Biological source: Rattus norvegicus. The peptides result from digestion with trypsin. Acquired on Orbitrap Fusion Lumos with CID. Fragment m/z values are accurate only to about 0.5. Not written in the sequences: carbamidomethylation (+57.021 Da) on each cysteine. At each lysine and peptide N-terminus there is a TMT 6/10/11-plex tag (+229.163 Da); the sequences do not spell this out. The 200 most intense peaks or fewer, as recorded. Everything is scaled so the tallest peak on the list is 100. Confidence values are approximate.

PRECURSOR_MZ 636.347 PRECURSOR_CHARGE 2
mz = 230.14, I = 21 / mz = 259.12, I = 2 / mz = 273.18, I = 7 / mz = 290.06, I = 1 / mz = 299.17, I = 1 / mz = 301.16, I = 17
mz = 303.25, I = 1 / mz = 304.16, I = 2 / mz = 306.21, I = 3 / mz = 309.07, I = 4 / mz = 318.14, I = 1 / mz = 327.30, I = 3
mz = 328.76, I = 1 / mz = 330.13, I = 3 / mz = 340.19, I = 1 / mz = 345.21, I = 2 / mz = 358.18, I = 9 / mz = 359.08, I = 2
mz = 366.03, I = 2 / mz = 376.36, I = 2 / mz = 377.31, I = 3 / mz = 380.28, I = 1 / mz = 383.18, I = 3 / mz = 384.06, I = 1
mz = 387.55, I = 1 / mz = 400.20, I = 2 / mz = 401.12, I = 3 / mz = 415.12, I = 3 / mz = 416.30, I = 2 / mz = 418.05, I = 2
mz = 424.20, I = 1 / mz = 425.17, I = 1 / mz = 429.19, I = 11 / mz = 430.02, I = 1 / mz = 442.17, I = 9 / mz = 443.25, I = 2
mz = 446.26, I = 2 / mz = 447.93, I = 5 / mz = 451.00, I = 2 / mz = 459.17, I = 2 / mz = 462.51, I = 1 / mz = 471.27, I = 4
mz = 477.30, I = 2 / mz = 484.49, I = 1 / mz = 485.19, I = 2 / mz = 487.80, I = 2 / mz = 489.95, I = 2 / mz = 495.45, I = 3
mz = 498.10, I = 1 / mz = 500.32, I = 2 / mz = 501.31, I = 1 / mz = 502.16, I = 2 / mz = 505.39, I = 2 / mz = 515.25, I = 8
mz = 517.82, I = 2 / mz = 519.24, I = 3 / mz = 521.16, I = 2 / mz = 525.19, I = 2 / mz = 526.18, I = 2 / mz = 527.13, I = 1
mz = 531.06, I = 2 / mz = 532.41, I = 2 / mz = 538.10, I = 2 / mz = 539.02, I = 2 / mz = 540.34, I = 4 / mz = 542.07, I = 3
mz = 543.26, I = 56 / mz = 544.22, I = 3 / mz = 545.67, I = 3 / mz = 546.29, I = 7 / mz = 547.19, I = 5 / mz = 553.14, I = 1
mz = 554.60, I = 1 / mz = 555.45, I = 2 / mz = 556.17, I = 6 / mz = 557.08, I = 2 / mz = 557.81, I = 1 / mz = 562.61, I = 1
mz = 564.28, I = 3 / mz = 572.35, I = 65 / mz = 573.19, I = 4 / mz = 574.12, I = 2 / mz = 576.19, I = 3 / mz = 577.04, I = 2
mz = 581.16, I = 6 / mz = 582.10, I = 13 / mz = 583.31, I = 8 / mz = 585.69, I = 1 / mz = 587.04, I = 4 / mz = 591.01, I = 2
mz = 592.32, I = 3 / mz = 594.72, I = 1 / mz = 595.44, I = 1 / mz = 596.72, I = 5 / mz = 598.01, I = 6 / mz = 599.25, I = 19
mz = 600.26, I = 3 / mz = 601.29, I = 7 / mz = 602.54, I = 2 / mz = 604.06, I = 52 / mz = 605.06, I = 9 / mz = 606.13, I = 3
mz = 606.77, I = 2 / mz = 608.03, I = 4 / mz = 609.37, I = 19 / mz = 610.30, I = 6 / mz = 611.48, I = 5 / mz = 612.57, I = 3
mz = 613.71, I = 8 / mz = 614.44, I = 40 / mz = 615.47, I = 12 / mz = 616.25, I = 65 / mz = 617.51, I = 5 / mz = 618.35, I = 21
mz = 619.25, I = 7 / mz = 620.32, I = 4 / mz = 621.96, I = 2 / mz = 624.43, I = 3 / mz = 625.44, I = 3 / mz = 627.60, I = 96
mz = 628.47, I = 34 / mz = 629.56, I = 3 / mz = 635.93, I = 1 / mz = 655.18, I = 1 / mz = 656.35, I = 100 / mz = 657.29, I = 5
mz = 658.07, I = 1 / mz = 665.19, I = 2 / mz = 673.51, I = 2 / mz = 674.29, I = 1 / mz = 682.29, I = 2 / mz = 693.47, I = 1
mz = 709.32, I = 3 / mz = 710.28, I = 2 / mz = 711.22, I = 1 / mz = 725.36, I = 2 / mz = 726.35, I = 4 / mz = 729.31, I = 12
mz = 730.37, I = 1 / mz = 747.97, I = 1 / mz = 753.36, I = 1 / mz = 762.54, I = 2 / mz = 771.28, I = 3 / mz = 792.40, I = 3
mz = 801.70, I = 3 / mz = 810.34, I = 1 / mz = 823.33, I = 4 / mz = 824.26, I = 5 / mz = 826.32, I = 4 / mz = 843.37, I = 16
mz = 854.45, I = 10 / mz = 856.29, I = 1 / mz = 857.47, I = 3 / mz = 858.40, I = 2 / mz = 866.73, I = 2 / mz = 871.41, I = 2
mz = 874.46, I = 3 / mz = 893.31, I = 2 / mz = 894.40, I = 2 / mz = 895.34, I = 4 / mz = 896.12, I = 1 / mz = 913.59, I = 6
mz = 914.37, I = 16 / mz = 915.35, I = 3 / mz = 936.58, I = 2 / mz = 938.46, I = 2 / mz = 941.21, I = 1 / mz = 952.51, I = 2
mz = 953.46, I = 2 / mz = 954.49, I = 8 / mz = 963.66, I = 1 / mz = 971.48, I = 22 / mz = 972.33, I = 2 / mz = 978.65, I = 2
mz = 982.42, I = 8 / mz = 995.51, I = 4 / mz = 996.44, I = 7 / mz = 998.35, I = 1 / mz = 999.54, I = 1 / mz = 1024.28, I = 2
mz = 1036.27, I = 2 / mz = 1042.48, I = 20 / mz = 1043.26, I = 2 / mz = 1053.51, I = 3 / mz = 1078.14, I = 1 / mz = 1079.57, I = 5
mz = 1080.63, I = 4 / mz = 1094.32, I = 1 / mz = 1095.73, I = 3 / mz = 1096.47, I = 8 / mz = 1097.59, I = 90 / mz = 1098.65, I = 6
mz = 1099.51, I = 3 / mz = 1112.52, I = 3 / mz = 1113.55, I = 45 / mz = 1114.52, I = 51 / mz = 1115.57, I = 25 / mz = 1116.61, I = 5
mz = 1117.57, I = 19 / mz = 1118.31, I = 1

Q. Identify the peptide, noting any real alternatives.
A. AQNIPTQDR (confidence 99%)

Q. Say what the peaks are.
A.
a1	273.18
b1	301.16
b2	429.19
b2+i	430.02
y4-NH3	502.16
a3	515.25
y4	519.24
b3-NH3	526.18
b3	543.26
b3+i	544.22
y5-NH3	599.25
y5-NH3+i	600.26
y5	616.25
prec-H2O^2	627.60
b4	656.35
b4+i	657.29
y6	729.31
y6+i	730.37
y7	843.37
b6	854.45
y8-H2O	953.46
y8	971.48
y8+i	972.33
b7	982.42
b8-H2O	1079.57
b8-H2O+i	1080.63
b8	1097.59
b8+i	1098.65

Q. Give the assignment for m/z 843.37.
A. Ion y7 is the peak at m/z 843.37: the last 7 residues (NIPTQDR), charge 1+.

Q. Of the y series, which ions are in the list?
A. y4, y5, y6, y7 and y8.